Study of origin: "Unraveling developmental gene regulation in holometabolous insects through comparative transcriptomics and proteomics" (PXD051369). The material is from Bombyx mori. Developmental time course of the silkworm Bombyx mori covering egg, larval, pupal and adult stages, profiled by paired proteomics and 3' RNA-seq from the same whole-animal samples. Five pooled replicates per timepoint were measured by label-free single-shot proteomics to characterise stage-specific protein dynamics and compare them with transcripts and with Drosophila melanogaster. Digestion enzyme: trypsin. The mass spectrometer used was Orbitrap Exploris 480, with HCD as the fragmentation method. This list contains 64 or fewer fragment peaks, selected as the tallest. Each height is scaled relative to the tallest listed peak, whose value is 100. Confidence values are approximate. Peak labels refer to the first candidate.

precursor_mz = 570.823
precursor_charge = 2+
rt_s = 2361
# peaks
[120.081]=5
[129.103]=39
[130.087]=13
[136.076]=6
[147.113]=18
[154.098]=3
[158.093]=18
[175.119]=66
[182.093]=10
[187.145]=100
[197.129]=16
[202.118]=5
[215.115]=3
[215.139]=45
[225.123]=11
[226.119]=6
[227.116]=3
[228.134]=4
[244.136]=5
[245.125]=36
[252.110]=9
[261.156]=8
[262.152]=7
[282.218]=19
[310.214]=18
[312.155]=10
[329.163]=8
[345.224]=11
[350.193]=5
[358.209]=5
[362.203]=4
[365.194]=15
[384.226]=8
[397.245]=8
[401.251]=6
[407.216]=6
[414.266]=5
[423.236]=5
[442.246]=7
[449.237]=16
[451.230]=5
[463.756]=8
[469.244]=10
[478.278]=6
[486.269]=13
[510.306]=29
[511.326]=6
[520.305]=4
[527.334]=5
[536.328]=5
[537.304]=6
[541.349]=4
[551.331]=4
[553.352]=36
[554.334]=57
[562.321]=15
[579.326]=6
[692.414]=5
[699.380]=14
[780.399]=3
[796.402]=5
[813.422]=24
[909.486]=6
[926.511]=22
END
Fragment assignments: y1-H2O at 129.103; y1-NH3 at 130.087; y1 at 147.113; a2 at 187.145; b2-H2O at 197.129; b2 at 215.139; y2 at 261.156; b3-H2O at 310.214; y6 2+ at 350.193; y3 at 362.203; internal INH at 365.194; y7 2+ at 407.216; y4 at 449.237; y8 2+ at 463.756; internal LINH at 478.278; y9 2+ at 520.305; a5 at 551.331; y5 at 562.321; b5 at 579.326; b6 at 692.414; y6 at 699.380; y7-NH3 at 796.402; y7 at 813.422; y8-NH3 at 909.486; y8 at 926.511
Ranked matches:
1) TLINHLSTNK (99%)
Modified residues: none | Formula: C49H85N15O16 | Monoisotopic mass: 1139.6299 Da | Intensity explained: 47% | Bond coverage: 9 of 9 | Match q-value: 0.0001 | Measured neutral mass: 1139.631 Da | Order taken from the database: none